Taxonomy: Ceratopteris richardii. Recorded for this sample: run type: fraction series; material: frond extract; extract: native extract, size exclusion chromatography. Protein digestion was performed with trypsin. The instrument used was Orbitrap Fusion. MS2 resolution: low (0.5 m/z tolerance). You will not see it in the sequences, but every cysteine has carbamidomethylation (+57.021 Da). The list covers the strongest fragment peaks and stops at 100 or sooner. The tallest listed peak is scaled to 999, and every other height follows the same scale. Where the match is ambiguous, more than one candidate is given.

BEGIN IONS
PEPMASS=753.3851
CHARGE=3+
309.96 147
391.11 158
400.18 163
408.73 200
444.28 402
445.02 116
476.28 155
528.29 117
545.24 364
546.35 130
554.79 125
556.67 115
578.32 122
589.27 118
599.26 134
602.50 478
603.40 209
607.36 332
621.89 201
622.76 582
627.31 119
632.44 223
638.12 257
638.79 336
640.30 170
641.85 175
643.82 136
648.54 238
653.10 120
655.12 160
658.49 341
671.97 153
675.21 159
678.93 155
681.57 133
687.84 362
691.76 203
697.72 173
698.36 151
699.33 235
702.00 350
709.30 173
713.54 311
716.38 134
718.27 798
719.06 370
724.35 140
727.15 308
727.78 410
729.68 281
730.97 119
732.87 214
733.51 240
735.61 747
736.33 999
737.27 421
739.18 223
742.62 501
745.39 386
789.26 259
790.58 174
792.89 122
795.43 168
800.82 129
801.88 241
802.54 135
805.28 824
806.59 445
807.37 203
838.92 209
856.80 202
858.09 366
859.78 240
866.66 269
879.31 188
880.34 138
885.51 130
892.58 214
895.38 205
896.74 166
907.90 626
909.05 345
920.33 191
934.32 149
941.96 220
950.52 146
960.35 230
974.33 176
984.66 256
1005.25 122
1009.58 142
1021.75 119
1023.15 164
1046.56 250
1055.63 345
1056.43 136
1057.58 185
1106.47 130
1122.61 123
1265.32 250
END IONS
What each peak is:
| m/z | ion |
|---|---|
| 444.28 | y4 |
| 545.24 | y5 |
| 658.49 | y6 |
| 805.28 | y7 |
| 1106.47 | y10 |
| 602.50 | y11^2+ |
| 638.12 | y12^2+ |
| 702.00 | y13^2+ |
| 984.66 | b9 |
| 1055.63 | b10 |
| 727.78 | b14^2+ |
| 907.90 | b17^2+ |
| 528.29 | b10^2+ or y5-NH3 |
| 546.35 | y5 M+1 |
Peptide call: SVVQQSQVQAPDSVFITPDGR [high, 90%]
Formula: C97H156N28O34
Theoretical neutral mass: 2257.1339 Da
Precursor mass error: -0.2 ppm
From protein: malate dehydrogenase (NADP(+)) (KP509_19G013200, A0A8T2SM15)
Species: Ceratopteris richardii
Precursor neutral mass: 2257.133 Da
Peptide ends: one end was not made by the enzyme